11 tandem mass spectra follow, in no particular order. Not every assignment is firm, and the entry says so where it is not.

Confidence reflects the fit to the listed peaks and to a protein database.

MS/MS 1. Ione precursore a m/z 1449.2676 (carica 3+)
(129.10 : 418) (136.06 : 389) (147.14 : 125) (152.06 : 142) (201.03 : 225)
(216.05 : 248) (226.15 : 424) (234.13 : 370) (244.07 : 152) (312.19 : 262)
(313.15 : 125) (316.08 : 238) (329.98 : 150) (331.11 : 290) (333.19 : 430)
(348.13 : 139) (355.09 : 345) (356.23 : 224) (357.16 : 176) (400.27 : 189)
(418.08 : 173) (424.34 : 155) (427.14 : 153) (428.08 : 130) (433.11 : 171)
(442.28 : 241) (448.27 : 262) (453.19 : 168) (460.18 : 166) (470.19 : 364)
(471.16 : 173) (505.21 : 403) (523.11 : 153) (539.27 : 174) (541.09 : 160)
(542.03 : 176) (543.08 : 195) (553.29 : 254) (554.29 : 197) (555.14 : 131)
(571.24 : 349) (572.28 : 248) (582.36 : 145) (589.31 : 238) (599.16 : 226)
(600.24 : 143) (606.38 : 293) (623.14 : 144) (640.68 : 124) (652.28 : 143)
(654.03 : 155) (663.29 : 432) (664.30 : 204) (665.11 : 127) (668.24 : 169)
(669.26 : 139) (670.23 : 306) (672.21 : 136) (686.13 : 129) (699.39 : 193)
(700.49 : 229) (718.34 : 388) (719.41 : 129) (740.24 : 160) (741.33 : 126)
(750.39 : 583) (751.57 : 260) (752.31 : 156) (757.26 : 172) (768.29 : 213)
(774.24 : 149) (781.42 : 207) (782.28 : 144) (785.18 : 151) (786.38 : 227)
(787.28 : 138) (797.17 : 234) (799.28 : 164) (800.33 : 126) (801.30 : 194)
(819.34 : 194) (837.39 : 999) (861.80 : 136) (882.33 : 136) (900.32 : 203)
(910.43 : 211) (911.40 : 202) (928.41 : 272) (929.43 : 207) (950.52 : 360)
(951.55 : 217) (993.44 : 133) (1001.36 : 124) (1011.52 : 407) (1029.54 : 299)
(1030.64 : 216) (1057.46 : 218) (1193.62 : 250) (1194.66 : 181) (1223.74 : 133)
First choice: unknown
Precursor neutral mass: 4344.781 Da

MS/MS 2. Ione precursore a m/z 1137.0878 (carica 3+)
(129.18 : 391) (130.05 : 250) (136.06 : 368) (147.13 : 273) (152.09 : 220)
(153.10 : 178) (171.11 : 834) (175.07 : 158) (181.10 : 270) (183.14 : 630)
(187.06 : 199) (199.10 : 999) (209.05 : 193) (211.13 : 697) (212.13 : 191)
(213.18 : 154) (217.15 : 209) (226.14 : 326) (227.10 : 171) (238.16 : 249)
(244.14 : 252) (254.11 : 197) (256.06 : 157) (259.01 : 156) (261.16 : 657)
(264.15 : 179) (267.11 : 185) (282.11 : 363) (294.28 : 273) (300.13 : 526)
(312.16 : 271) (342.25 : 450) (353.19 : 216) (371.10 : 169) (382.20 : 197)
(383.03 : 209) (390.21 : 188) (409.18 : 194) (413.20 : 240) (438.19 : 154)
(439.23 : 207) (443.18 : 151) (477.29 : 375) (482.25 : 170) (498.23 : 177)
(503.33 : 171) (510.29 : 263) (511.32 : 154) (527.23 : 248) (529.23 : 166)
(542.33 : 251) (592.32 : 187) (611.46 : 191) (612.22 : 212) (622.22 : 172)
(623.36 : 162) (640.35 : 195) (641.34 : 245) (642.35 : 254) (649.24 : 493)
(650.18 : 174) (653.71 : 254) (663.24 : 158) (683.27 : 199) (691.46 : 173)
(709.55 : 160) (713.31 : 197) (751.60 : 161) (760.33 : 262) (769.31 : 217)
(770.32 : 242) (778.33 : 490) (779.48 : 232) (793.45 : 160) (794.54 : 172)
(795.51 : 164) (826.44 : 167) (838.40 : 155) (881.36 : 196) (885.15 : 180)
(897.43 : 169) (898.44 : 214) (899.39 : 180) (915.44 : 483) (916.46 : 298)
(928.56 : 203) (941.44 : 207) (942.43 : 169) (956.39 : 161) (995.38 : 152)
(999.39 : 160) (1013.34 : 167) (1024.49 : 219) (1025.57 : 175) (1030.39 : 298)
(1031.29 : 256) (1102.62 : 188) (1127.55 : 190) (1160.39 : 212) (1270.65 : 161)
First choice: TPTPLMANDS(ph)TETS(ph)EAGEEEEDHEGDSENK, 35% / TPTPLMANDSTET(ph)S(ph)EAGEEEEDHEGDSENK, 20% / TPTPLMANDST(ph)ETS(ph)EAGEEEEDHEGDSENK, 15% / TPTPLMANDS(ph)T(ph)ETSEAGEEEEDHEGDSENK, 10%
The fragments leave the site open.
Precursor neutral mass: 3408.242 Da
Peaks accounted for under the best match:
129.18,y1-H2O
147.13,y1
171.11,a2
181.10,b2-H2O
199.10,b2
244.14,y2-NH3
261.16,y2
282.11,b3-H2O
300.13,b3
390.21,y3
477.29,y4
482.25,a5
510.29,b5
592.32,y5
641.34,b6
649.24,y6
650.18,y6 13C
760.33,y7-H2O
778.33,y7
779.48,y7 13C
826.44,b8
915.44,y8
916.46,y8 13C
941.44,b9
1013.34,y9-NH3
1030.39,y9
1102.62,y20-H3PO4++

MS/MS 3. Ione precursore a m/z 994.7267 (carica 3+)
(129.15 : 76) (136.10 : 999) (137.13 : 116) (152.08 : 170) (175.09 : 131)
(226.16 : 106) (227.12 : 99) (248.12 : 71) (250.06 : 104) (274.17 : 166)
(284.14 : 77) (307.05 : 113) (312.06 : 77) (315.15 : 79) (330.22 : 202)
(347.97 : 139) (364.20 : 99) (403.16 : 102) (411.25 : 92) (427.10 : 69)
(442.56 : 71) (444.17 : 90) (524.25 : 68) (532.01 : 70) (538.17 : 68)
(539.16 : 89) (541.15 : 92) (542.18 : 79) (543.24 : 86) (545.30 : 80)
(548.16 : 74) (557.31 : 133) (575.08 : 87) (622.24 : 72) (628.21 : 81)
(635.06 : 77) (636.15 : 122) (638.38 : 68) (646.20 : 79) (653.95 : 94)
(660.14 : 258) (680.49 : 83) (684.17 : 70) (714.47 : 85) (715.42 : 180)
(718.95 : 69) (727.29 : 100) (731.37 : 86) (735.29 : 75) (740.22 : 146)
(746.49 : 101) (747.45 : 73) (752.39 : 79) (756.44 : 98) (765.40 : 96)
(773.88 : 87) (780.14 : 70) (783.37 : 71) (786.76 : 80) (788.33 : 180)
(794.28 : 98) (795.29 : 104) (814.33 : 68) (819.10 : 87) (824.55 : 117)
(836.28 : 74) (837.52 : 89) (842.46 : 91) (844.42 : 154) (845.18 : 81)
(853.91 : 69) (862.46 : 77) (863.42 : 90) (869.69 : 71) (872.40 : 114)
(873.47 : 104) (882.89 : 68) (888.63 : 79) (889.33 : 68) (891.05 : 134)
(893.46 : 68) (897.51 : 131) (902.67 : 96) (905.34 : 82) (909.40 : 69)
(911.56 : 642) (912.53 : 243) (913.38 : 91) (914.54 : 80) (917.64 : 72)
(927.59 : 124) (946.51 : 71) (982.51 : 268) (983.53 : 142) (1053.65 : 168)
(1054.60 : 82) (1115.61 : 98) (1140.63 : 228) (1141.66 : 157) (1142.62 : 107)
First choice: no confident match
Precursor neutral mass: 2981.158 Da

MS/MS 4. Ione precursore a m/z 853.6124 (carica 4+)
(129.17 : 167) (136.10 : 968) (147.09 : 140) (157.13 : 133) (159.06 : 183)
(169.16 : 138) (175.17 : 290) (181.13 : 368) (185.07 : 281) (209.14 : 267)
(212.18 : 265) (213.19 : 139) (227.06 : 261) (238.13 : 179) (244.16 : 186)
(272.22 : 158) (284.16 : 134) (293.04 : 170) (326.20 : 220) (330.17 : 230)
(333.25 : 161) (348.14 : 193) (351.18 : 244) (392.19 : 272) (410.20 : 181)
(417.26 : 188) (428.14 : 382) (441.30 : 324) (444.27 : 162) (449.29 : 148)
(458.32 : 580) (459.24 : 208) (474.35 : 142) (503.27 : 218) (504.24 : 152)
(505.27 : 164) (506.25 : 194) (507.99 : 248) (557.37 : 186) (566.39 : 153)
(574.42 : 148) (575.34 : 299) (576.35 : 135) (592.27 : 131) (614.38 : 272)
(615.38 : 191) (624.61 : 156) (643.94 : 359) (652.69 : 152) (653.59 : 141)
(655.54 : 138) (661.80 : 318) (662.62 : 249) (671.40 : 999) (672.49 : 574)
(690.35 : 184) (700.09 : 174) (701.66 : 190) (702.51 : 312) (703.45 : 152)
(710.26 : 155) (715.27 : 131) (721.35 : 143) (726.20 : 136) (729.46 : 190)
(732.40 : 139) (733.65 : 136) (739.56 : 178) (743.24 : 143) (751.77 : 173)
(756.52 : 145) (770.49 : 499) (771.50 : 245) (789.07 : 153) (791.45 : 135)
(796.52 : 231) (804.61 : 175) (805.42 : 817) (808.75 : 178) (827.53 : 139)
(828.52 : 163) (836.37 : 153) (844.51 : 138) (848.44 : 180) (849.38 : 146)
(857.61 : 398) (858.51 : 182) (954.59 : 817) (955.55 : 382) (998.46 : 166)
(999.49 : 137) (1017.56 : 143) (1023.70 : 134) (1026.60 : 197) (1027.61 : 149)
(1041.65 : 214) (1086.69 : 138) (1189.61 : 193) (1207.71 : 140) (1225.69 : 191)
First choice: GTPVHT(ph)PKES(ph)PAGT(ph)PNPT(ph)PPSSPSVGGVPWR, 40% / GTPVHT(ph)PKES(ph)PAGT(ph)PNPTPPSS(ph)PSVGGVPWR, 10% / GT(ph)PVHTPKES(ph)PAGT(ph)PNPT(ph)PPSSPSVGGVPWR, 10% / GTPVHT(ph)PKES(ph)PAGT(ph)PNPTPPS(ph)SPSVGGVPWR, 10%
The fragments leave the site open.
Precursor neutral mass: 3410.420 Da
Peaks accounted for under the best match:
157.13,y1-H2O
175.17,y1
181.13,y2++
238.13,b3-H2O
458.32,y3
459.24,y3 13C
474.35,b5-H2O
557.37,y4
575.34,b6-H3PO4
576.35,b6-H3PO4 13C
614.38,y5
671.40,y6
672.49,y6 13C
770.49,y7
771.50,y7 13C
954.59,y9
955.55,y9 13C
1041.65,y10
1207.71,y12-H2O
1225.69,y12

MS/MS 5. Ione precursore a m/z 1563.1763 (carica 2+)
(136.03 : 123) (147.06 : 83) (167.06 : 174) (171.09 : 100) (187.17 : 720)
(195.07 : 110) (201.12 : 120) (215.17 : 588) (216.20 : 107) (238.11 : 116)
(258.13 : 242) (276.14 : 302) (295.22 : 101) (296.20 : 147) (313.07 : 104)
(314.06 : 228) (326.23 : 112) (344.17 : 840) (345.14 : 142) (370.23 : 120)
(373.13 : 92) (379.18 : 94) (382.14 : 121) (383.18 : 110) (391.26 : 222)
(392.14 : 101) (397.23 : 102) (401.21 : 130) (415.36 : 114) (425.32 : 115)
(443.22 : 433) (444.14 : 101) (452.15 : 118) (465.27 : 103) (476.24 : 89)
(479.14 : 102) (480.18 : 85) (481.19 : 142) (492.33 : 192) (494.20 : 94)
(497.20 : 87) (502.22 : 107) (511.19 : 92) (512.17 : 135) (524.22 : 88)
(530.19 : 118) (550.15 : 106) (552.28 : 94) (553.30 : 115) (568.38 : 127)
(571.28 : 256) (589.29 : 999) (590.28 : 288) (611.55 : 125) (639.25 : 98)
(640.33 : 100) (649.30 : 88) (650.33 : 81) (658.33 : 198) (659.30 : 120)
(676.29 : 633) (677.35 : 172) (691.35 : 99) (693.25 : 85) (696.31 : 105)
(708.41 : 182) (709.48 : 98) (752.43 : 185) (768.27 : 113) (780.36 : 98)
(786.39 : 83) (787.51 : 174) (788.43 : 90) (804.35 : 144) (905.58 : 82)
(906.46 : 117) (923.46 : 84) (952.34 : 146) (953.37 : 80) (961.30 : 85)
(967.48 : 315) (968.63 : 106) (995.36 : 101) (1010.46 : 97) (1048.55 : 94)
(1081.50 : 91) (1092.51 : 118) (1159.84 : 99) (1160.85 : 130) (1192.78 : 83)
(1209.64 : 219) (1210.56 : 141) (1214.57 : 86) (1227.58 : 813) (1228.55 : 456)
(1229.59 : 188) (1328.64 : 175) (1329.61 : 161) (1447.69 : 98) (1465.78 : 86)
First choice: TLEVVS(ph)PSQSVT(ph)GSAGHTPYYQSPTDEK, 40% / TLEVVS(ph)PSQSVTGS(ph)AGHTPYYQSPTDEK, 25% / TLEVVS(ph)PSQS(ph)VTGSAGHTPYYQSPTDEK, 10% / TLEVVS(ph)PSQSVTGSAGHT(ph)PYYQSPTDEK, 10%
The fragments leave the site open.
From protein: Microtubule-associated protein 1B (Map1b, P14873); Location: 1312-1339; Species: Mus musculus; Precursor neutral mass: 3124.338 Da
Peaks accounted for under the best match:
136.03,imm(Y)
147.06,y1
187.17,a2
215.17,b2
258.13,y2-H2O
276.14,y2
326.23,b3-H2O
344.17,b3
391.26,y3
415.36,a4
425.32,b4-H2O
443.22,b4
444.14,b4 13C
492.33,y4
571.28,y5-H2O
589.29,y5
590.28,y5 13C
658.33,y6-H2O
676.29,y6
677.35,y6 13C
691.35,b6-H2O
708.41,b7-H3PO4
786.39,y7-H2O
804.35,y7
923.46,b9-H3PO4
967.48,y8
968.63,y8 13C
1010.46,b10-H3PO4
1227.58,y10
1228.55,y10 13C
1328.64,y11
1329.61,y11 13C
1447.69,y12-H2O
1465.78,y12

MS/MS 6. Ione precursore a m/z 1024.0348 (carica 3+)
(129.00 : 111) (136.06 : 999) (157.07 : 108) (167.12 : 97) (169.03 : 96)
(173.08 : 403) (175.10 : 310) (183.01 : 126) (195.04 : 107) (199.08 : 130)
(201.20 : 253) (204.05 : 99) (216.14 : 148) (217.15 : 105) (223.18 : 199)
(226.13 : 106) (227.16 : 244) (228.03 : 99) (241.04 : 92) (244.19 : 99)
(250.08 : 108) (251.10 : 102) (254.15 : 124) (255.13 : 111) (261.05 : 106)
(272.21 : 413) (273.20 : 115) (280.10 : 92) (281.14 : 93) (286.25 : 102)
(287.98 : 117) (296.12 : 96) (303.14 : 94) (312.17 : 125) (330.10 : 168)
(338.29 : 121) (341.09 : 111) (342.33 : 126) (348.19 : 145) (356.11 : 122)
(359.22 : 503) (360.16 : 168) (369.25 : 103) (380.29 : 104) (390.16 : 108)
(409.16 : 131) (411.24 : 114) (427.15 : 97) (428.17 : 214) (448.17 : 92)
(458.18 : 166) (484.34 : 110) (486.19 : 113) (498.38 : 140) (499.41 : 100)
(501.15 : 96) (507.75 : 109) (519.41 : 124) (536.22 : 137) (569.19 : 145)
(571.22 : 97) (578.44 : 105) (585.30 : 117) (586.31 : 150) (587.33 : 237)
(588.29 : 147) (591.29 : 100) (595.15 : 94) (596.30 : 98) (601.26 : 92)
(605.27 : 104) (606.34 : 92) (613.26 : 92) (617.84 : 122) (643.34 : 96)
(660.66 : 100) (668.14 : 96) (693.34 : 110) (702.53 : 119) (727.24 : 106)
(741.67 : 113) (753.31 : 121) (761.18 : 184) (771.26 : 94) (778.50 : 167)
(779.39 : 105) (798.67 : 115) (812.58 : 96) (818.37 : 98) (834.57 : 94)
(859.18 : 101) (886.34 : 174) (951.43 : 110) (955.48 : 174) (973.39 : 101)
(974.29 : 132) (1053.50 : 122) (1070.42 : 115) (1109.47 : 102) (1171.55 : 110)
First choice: unknown
Precursor neutral mass: 3069.083 Da

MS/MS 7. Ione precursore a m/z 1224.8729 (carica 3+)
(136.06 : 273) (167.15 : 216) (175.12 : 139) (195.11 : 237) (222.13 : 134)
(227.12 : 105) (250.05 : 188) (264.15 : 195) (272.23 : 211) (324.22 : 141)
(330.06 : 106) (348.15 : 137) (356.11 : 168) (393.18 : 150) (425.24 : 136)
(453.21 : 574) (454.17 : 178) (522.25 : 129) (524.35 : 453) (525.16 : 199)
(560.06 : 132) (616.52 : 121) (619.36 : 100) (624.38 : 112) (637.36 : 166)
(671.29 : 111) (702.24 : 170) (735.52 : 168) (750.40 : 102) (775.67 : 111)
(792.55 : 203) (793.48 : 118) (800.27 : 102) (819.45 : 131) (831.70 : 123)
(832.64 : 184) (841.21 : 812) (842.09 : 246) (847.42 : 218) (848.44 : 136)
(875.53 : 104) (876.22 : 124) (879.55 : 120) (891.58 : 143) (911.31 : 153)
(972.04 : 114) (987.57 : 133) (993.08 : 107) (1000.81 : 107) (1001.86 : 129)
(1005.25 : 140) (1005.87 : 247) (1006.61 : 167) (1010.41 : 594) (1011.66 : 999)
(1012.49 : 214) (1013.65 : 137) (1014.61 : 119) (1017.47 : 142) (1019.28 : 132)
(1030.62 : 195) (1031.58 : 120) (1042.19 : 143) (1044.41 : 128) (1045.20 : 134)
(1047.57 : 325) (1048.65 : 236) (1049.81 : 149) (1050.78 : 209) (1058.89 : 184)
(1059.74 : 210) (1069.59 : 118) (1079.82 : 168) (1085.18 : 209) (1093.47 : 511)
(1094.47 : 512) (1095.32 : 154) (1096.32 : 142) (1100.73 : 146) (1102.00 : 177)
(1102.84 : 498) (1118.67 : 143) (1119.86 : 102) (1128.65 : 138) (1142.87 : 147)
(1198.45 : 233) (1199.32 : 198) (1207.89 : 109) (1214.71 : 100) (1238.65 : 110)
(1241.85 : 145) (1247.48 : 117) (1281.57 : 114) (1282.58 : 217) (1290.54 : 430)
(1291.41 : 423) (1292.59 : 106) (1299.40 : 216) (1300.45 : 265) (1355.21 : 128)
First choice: T(ph)PS(ph)PPEEPSPLPS(ph)PTAS(ph)PNHTLAPASPAPVRPR, 65% / T(ph)PS(ph)PPEEPSPLPSPT(ph)AS(ph)PNHTLAPASPAPVRPR, 10% / TPS(ph)PPEEPS(ph)PLPS(ph)PTAS(ph)PNHTLAPASPAPVRPR, 5%
The fragments leave the site open.
From protein: Amphiphysin (Amph, Q7TQF7); Location: 260-292; Species: Mus musculus; Precursor neutral mass: 3671.597 Da
Peaks accounted for under the best match:
175.12,y1
272.23,y2
348.15,b3-H3PO4 or y6++
524.35,y10++
624.38,y5
671.29,b6-H3PO4
792.55,y7
793.48,y7 13C
800.27,b7-H3PO4
841.21,y16++
879.55,y8
1010.41,y19++
1011.66,y29-H3PO4+++ or y28+++
1030.62,y10-NH3
1031.58,y10-NH3 13C
1047.57,y10
1048.65,y10 13C
1093.47,b19-H2O++ or y21-H3PO4++
1102.84,b19++
1118.67,y11
1119.86,y11 13C
1142.87,y21++
1214.71,y12-NH3
1290.54,y25-H3PO4++

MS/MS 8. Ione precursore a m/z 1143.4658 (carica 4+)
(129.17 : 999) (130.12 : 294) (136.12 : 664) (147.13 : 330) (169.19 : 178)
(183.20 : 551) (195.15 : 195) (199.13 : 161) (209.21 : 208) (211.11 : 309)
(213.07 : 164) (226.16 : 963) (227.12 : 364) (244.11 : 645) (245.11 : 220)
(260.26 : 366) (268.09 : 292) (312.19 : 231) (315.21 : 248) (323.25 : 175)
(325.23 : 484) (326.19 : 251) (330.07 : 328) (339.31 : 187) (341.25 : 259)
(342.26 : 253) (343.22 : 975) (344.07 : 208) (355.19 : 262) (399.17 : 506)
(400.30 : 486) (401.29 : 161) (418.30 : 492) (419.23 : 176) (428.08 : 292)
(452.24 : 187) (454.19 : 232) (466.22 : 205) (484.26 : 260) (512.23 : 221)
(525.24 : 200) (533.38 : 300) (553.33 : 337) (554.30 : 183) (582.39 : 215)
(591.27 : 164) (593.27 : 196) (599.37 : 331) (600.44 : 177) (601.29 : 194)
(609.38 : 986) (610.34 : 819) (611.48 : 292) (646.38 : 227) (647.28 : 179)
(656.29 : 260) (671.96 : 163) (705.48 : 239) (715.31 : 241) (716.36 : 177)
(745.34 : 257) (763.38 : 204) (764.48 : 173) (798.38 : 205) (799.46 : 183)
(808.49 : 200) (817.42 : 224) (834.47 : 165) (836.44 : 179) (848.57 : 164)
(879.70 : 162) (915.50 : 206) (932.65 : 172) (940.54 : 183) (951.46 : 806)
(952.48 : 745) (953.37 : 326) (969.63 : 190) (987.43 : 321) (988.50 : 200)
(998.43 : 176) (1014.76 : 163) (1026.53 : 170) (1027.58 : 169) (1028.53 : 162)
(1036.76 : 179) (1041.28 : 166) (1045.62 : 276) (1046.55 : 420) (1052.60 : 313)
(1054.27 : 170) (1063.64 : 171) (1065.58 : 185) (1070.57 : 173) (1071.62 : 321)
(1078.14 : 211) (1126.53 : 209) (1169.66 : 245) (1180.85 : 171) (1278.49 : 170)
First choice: KDVPLGPEDPKEEDGS(ph)FDYS(ph)DEDNKPLQGSQT(ph)S(ph)LDGTIK, 20% / KDVPLGPEDPKEEDGS(ph)FDYS(ph)DEDNKPLQGS(ph)QTS(ph)LDGTIK, 20% / KDVPLGPEDPKEEDGS(ph)FDY(ph)S(ph)DEDNKPLQGS(ph)QTSLDGTIK, 15% / KDVPLGPEDPKEEDGS(ph)FDYSDEDNKPLQGS(ph)QT(ph)S(ph)LDGTIK, 10%
The fragments leave the site open.
Precursor neutral mass: 4569.834 Da
Peaks accounted for under the best match:
129.17,y1-H2O
136.12,imm(Y)
147.13,y1
226.16,b2-H2O
244.11,b2
260.26,y2
315.21,a3
325.23,b3-H2O
343.22,b3
418.30,y4
419.23,y4 13C
533.38,y5
553.33,b5
582.39,a6
646.38,y6
715.31,y7-H3PO4
808.49,a8
836.44,b8
951.46,b9
969.63,b18-H3PO4++

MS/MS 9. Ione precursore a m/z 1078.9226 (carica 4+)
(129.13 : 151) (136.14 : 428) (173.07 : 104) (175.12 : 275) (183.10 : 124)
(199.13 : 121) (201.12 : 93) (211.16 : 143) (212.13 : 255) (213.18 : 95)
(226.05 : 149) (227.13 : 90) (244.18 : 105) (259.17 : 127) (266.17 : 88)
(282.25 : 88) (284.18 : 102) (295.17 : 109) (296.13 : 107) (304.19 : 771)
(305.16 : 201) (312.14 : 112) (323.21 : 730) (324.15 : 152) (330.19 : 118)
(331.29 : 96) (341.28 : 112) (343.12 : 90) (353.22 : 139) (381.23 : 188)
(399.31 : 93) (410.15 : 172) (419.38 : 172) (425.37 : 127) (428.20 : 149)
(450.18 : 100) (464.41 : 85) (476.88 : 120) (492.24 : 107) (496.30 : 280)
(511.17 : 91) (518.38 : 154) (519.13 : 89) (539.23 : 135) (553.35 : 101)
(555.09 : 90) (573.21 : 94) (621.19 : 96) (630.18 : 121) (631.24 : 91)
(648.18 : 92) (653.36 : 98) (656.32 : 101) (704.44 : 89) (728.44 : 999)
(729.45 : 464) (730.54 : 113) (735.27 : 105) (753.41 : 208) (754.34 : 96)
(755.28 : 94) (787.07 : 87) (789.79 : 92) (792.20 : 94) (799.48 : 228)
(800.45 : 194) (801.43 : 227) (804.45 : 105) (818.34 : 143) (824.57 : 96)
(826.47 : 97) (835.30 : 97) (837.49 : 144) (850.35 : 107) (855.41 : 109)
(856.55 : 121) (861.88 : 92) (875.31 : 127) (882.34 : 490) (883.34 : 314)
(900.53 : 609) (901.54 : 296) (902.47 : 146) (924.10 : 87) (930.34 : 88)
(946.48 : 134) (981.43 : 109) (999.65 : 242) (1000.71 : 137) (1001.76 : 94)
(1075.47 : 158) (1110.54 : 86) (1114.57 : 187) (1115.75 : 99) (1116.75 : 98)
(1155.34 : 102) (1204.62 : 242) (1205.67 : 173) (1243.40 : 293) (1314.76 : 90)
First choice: unknown
Precursor neutral mass: 4311.661 Da

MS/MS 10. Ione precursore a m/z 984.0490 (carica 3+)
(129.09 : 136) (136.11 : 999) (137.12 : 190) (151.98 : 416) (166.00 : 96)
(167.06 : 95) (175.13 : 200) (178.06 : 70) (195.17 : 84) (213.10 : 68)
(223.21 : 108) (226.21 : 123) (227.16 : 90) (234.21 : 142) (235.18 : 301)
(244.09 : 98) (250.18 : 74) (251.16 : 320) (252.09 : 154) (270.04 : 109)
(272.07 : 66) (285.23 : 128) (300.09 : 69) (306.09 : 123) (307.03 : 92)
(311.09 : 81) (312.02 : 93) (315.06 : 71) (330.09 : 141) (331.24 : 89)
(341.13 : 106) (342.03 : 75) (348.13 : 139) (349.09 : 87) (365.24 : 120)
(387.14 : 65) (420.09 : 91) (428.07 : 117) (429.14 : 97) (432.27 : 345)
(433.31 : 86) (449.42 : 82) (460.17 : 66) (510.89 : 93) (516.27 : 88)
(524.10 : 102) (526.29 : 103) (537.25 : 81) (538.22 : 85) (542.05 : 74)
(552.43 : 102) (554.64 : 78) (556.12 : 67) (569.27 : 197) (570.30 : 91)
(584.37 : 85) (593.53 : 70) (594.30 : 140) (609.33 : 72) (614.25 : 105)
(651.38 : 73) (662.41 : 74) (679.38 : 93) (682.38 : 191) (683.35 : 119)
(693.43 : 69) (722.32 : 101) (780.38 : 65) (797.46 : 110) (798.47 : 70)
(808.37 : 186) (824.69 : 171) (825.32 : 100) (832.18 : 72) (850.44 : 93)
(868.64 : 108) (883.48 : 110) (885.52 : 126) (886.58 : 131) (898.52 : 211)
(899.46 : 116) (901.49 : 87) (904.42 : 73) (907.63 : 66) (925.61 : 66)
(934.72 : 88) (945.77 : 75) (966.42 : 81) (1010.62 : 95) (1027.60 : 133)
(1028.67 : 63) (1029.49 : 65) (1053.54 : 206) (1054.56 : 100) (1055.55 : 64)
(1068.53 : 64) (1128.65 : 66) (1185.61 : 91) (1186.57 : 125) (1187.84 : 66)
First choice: no confident match
Precursor neutral mass: 2949.125 Da

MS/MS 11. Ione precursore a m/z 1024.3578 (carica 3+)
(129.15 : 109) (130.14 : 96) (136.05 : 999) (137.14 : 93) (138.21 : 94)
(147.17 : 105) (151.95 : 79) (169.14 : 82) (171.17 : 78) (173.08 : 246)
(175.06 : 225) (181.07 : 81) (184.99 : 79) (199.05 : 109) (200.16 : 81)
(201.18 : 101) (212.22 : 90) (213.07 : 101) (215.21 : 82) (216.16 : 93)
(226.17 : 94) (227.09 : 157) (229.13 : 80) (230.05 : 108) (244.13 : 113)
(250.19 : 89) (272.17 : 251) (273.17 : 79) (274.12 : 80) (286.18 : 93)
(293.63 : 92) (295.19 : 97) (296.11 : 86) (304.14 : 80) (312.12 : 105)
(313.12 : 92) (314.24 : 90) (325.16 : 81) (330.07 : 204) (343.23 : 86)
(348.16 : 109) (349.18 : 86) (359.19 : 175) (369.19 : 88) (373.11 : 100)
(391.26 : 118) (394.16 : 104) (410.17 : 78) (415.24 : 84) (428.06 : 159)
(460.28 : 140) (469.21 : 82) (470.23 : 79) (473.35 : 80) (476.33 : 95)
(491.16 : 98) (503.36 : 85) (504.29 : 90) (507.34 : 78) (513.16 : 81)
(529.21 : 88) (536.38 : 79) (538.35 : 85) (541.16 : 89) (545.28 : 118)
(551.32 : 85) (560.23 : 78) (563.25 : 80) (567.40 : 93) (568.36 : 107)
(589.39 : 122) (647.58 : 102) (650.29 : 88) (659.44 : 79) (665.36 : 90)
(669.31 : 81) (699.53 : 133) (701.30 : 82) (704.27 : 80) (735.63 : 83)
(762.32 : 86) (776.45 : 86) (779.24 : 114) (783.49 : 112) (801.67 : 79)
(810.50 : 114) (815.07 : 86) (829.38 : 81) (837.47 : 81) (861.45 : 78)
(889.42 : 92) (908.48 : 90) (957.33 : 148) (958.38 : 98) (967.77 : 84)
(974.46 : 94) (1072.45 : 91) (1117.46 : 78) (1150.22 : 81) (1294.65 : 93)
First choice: none found
Precursor neutral mass: 3070.052 Da

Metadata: The origin of the sample is Mus musculus. Analysis was carried out on Orbitrap Fusion Lumos. The fragment scans are low resolution (about ±0.5 m/z).